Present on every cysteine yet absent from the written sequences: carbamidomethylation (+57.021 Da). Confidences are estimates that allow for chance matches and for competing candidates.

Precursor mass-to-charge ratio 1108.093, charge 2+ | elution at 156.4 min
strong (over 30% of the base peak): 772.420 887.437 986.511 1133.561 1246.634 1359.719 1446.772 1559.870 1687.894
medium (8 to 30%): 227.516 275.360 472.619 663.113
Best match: LASGGAAGALSLLFVYSLDYAR - 90%
Share of listed intensity explained: 76% | Cleavages seen: 8 of 21 | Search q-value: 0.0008 | Observed mass: 2214.171 Da | Specificity: one end was not made by the enzyme | Order not shown by the fragments: L1-A7, G8-A9, Y16-R22
Marked peaks: 887.437 -> y7+, 986.511 -> y8+, 1133.561 -> y9+, 1246.634 -> y10+, 1359.719 -> y11+, 1446.772 -> y12+, 1559.870 -> y13+, 1687.894 -> y15+

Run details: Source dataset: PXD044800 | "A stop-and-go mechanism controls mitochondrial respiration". The specimen is from Saccharomyces cerevisiae. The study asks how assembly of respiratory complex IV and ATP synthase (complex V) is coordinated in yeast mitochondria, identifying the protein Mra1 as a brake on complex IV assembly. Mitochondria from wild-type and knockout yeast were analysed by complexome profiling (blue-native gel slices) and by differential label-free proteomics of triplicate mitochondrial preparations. The sample: material: mitochondria. Peptides were produced with trypsin as the protease. Instrument of acquisition: Orbitrap Exploris 480.